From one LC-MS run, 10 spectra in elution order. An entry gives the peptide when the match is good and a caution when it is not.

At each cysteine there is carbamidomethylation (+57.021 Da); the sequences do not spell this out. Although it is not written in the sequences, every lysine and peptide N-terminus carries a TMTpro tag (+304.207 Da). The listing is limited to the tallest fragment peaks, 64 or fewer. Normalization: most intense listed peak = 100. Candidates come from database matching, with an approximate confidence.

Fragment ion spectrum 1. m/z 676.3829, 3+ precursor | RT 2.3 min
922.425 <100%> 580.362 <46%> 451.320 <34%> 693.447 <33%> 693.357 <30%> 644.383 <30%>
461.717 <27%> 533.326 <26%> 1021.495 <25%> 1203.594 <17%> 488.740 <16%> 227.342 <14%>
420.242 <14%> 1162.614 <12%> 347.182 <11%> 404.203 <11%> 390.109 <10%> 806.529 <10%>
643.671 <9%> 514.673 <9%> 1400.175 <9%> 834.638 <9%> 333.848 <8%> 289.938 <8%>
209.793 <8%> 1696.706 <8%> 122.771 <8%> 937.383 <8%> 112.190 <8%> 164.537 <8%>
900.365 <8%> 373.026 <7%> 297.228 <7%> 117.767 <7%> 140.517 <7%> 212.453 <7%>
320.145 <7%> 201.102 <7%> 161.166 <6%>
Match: DICNDVLSLLEK (99%)
Precursor error: +0.1 ppm
Measured neutral mass: 2026.127 Da
Stretches of unproven order: N4-D5, L7-S8
Annotation: 390.109 CND internal, 420.242 b1, 451.320 y1, 533.326 b2, 580.362 y2, 693.357 b3, 693.447 y3, 806.529 y4, 922.425 b5, 1021.495 b6, 1203.594 b8-H2O

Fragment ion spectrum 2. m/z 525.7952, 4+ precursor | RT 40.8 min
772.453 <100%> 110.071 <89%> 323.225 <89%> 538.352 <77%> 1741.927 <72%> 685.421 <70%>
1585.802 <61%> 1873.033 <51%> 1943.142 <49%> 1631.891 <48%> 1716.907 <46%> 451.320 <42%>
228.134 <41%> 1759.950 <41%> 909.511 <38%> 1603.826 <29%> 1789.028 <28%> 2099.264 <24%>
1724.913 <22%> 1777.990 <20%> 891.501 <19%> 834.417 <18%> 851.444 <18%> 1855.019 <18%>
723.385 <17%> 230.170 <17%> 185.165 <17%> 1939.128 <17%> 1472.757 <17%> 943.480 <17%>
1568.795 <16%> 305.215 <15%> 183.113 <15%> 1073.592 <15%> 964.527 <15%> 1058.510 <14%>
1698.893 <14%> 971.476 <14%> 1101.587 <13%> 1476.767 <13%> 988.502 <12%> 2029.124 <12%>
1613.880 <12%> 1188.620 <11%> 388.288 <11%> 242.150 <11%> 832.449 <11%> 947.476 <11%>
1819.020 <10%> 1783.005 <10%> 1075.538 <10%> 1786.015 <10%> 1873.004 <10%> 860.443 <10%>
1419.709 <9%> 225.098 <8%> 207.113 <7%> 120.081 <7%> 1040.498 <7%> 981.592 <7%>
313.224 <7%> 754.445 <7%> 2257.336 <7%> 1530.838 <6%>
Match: AGVIQTSTEHSFSK (99%)
Precursor error: +0.4 ppm
Measured neutral mass: 2099.152 Da
Stretches of unproven order: G2-E9
Annotation: 110.071 imm. H, 120.081 imm. F, 305.215 cleaved tag, 451.320 y1, 538.352 y2, 685.421 y3, 754.445 y4-H2O, 772.453 y4, 891.501 y5-H2O, 909.511 y5, 1724.913 y13

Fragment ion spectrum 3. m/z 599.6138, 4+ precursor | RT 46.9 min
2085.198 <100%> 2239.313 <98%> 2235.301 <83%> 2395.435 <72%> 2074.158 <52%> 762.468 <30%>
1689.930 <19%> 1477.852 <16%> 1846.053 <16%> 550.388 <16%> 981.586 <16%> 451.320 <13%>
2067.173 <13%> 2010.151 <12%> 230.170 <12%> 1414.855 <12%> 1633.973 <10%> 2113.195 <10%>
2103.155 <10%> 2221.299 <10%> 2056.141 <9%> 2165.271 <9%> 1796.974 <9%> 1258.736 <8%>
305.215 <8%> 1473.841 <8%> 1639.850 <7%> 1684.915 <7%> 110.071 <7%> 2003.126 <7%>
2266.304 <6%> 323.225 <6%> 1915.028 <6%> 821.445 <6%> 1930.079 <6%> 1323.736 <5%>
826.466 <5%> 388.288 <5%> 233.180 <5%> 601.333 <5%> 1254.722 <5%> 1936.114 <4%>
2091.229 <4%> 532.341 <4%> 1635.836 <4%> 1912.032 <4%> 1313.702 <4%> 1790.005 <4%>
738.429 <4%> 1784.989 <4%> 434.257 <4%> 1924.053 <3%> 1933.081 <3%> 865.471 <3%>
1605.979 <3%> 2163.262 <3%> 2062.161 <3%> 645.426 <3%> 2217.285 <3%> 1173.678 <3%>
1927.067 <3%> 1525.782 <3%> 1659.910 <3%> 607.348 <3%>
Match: EKDGYKPDVK (90%)
Precursor error: -0.2 ppm
Measured neutral mass: 2394.426 Da
Stretches of unproven order: K2-D3, G4-Y5, P7-D8
Annotation: 305.215 cleaved tag, 434.257 b1, 451.320 y1, 550.388 y2, 601.333 b5 2+, 762.468 y4, 981.586 b3, 1414.855 y7, 1605.979 a6, 1633.973 b6, 1846.053 b8, 2395.435 precursor

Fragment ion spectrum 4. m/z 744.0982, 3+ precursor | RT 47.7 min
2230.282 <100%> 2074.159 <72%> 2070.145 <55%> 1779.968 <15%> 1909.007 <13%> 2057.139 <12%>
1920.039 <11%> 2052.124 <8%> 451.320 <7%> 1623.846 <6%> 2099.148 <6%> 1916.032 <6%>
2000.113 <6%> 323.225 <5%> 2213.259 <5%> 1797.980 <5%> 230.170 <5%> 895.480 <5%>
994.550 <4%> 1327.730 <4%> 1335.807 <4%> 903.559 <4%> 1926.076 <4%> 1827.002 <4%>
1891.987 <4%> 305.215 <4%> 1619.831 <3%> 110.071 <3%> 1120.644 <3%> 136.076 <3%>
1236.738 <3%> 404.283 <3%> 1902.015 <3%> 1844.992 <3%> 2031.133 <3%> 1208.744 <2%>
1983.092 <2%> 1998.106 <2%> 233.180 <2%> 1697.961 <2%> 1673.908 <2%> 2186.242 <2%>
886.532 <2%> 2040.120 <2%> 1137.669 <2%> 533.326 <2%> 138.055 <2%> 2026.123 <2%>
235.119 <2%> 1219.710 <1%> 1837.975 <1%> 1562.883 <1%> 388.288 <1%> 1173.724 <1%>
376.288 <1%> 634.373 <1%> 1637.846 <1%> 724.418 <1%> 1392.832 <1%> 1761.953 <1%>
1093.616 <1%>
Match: VETLRPHVVGGGGTDK (99%)
Precursor error: +0.0 ppm
Measured neutral mass: 2229.273 Da
Stretches of unproven order: L4-R5, P6-H7, G13-D15
Annotation: 110.071 imm. H, 305.215 cleaved tag, 376.288 a1, 404.283 b1, 451.320 y1, 533.326 b2, 634.373 b3, 724.418 y4, 886.532 b5-NH3, 895.480 y7, 903.559 b5, 994.550 y8, 1093.616 y9, 1120.644 b7-NH3, 1137.669 b7, 1208.744 a8, 1219.710 b8-NH3, 1236.738 b8, 1327.730 y11, 1335.807 b9, 1392.832 b10, 1697.961 y14, 1761.953 b15-H2O, 1779.968 b15, 1827.002 y15, 2230.282 precursor

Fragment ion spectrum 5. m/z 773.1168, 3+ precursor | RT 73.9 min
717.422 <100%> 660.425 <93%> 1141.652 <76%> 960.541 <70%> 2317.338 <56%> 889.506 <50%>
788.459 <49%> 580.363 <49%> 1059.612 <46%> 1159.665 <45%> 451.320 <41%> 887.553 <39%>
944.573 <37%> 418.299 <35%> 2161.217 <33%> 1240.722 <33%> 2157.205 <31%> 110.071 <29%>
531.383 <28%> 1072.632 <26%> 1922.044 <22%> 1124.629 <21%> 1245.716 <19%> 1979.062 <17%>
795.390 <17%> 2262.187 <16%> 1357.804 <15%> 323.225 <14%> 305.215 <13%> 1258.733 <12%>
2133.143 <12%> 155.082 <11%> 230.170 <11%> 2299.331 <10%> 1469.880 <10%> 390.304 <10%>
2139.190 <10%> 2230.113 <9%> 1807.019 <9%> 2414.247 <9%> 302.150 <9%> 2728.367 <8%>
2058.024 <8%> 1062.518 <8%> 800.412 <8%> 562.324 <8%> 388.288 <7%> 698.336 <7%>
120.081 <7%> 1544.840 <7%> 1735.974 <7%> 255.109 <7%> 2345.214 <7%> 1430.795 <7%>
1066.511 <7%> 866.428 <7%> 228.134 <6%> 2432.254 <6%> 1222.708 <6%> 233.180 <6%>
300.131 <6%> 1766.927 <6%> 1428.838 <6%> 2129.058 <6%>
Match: IIEINGQSVVATAHEK (99%)
Precursor error: -0.5 ppm
Measured neutral mass: 2316.329 Da
Stretches of unproven order: none
Annotation: 110.071 imm. H, 228.134 IN internal, 300.131 NGQ internal, 305.215 cleaved tag, 390.304 a1, 418.299 b1, 451.320 y1, 531.383 b2, 580.363 y2, 660.425 b3, 717.422 y3, 788.459 y4, 887.553 b5, 889.506 y5, 944.573 b6, 960.541 y6, 1059.612 y7, 1072.632 b7, 1141.652 b8-H2O, 1159.665 b8, 1240.722 b9-H2O, 1245.716 y9, 1258.733 b9, 1357.804 b10, 1428.838 b11, 1430.795 y11, 1544.840 y12, 2317.338 precursor

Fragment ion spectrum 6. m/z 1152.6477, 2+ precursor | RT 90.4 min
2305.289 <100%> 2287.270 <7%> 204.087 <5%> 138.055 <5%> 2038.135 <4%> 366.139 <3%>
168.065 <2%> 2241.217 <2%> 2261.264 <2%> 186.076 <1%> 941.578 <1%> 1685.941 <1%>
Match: SVEFEPVRDTLLSVPGVR (60%)
Measured neutral mass: 2303.281 Da
Annotation: 941.578 y9

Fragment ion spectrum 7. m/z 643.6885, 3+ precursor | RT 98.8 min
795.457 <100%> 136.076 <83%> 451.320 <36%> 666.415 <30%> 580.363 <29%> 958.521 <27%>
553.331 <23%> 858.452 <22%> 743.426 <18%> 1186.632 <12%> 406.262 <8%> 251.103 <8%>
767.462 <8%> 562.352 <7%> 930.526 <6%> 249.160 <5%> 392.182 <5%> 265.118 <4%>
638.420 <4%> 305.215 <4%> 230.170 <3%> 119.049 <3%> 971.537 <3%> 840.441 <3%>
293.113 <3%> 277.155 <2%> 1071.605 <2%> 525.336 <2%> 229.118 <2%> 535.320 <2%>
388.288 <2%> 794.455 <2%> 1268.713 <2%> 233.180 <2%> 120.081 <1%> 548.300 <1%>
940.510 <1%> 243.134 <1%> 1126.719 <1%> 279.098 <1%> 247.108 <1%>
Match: TFLEYLDYEK (99%)
Precursor error: +0.4 ppm
Measured neutral mass: 1928.044 Da
Stretches of unproven order: none
Annotation: 120.081 imm. F, 136.076 imm. Y, 229.118 LD internal, 243.134 LE internal, 249.160 YL-CO internal, 251.103 DY-CO internal, 265.118 EY-CO internal, 277.155 YL internal, 279.098 DY internal, 293.113 EY internal, 305.215 cleaved tag, 392.182 YLD internal, 406.262 b1, 451.320 y1, 525.336 a2, 535.320 b2-H2O, 553.331 b2, 562.352 y2-H2O, 580.363 y2, 638.420 a3, 666.415 b3, 743.426 y3, 767.462 a4, 795.457 b4, 840.441 y4-H2O, 858.452 y4, 930.526 a5, 940.510 b5-H2O, 958.521 b5, 971.537 y5, 1071.605 b6, 1186.632 b7

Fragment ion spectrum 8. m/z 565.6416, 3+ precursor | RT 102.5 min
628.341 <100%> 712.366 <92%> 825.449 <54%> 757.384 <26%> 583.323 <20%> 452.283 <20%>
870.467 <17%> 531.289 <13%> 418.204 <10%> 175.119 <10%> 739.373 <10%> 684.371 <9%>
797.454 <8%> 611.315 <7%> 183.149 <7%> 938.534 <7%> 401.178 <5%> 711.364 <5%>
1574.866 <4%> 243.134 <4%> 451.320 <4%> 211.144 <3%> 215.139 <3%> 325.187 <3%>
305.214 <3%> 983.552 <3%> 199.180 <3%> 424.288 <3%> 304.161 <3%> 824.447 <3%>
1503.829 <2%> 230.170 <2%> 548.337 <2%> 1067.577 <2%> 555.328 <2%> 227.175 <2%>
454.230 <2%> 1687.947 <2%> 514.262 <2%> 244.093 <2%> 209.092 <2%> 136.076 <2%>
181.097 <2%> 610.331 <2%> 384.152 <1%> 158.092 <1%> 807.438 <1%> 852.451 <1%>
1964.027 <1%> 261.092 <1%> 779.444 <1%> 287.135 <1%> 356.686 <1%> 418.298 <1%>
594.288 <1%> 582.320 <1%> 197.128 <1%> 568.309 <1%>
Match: FMELLEPLNER (99%)
Precursor error: -0.2 ppm
Measured neutral mass: 1693.903 Da
Stretches of unproven order: none
Annotation: 158.092 y1-NH3, 175.119 y1, 183.149 PL-CO internal, 199.180 LL-CO internal, 211.144 PL internal, 215.139 EL-CO internal, 227.175 LL internal, 243.134 EL internal, 244.093 NE internal, 261.092 ME internal, 287.135 y2-NH3, 304.161 y2, 305.214 cleaved tag, 325.187 PLN internal, 401.178 y3-NH3, 418.204 y3, 424.288 a1, 452.283 b1, 454.230 EPLN internal, 514.262 y4-NH3, 531.289 y4, 555.328 a2, 583.323 b2, 610.331 y5-H2O, 611.315 y5-NH3, 628.341 y5, 684.371 a3, 712.366 b3, 739.373 y6-H2O, 757.384 y6, 797.454 a4, 807.438 b4-H2O, 825.449 b4, 852.451 y7-H2O, 870.467 y7, 938.534 b5, 983.552 y8, 1067.577 b6

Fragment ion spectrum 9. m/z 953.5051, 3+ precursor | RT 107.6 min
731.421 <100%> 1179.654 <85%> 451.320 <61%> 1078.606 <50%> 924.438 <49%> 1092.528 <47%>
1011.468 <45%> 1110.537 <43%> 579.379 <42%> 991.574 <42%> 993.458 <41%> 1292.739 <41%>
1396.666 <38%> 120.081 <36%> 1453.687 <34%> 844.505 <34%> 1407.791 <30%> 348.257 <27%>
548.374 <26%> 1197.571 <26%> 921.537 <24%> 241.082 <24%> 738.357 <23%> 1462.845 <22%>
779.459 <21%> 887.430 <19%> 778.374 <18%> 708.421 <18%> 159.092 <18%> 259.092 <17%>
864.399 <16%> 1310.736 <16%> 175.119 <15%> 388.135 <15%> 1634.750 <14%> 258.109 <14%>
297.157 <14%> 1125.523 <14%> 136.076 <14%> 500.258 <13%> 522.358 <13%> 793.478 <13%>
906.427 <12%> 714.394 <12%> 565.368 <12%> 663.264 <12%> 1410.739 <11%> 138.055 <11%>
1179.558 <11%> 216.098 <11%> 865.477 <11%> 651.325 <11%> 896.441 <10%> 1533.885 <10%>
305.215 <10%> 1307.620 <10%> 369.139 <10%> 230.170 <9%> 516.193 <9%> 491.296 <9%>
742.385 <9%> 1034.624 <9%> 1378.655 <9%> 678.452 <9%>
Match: WCSWSVSQAGLLTSFIPAQFLR (99%)
Precursor error: +0.9 ppm
Measured neutral mass: 2857.493 Da
Stretches of unproven order: P17-L21
Annotation: 120.081 imm. F, 159.092 imm. W, 175.119 y1, 216.098 SQ internal, 297.157 PAQ internal, 305.215 cleaved tag, 491.296 b1, 651.325 b2, 714.394 y6-NH3, 731.421 y6, 738.357 b3, 844.505 y7, 896.441 a4, 906.427 b4-H2O, 924.438 b4, 991.574 y8, 993.458 b5-H2O, 1011.468 b5, 1078.606 y9, 1092.528 b6-H2O, 1110.537 b6, 1179.558 b7-H2O, 1179.654 y10, 1197.571 b7, 1292.739 y11, 1307.620 b8-H2O, 1378.655 b9-H2O, 1396.666 b9, 1453.687 b10, 1462.845 y13, 1533.885 y14

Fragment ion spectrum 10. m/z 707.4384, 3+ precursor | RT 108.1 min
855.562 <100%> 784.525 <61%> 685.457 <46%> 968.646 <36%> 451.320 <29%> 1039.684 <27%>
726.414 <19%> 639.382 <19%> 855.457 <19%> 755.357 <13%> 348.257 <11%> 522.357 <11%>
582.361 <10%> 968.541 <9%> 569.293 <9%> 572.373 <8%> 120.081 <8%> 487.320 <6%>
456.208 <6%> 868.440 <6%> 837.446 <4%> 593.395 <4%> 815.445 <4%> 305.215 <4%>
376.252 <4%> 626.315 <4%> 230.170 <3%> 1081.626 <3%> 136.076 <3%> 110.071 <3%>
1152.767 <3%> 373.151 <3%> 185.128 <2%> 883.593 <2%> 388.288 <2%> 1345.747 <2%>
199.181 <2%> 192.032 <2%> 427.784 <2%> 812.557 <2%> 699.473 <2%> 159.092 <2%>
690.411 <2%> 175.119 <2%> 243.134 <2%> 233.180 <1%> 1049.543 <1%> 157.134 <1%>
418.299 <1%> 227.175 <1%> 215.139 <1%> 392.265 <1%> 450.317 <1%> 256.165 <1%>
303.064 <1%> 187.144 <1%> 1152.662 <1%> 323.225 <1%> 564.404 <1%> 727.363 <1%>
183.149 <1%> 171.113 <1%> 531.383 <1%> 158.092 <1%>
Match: APVLVALALIESGMK (99%)
Precursor error: -0.1 ppm
Measured neutral mass: 2119.293 Da
Stretches of unproven order: P2-V3
Annotation: 157.134 AL-CO internal, 171.113 VA internal, 185.128 AL internal, 199.181 LI-CO internal, 215.139 IE-CO internal, 227.175 LI internal, 243.134 IE internal, 256.165 ALA internal, 305.215 cleaved tag, 348.257 a1, 376.252 b1, 451.320 y1, 572.373 b3, 582.361 y2, 639.382 y3, 685.457 b4, 726.414 y4, 784.525 b5, 837.446 y5-H2O, 855.457 y5, 855.562 b6, 968.541 y6, 968.646 b7, 1039.684 b8, 1081.626 y7, 1152.662 y8, 1152.767 b9

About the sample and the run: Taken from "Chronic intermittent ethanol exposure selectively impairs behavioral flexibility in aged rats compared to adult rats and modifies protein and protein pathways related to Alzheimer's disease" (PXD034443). This one is from Rattus norvegicus. Conditions of this sample: material: hippocampus; time: young adult (8 weeks old at start); tmt mix: ethanol gavage and water gavage rats; fraction: 6. Digest: trypsin. Spectra from Q Exactive HF.